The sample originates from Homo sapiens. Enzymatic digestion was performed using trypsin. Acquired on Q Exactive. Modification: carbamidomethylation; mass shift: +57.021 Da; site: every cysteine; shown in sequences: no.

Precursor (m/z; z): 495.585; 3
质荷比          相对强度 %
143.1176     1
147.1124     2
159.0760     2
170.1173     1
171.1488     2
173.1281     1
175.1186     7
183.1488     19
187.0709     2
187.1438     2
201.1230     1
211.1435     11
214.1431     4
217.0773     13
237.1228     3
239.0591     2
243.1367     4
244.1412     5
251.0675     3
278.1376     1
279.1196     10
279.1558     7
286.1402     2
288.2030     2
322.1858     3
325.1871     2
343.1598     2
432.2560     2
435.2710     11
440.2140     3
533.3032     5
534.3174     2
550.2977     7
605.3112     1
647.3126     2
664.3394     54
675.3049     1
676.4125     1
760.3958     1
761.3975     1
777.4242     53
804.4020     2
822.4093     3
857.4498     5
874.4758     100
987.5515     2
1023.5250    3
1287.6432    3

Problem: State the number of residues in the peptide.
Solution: It contains 14 residues.

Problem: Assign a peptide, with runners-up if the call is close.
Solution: DAVYTLSAMTSGIR (confident)

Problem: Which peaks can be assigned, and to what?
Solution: 175.1186 y(1), 288.2030 y(2), 432.2560 y(4), 533.3032 y(5), 664.3394 y(6), 822.4093 y(8), 187.0709 b(2), 286.1402 b(3), 647.3126 y(6)-NH3, 804.4020 y(8)-H2O, 159.0760 a(2)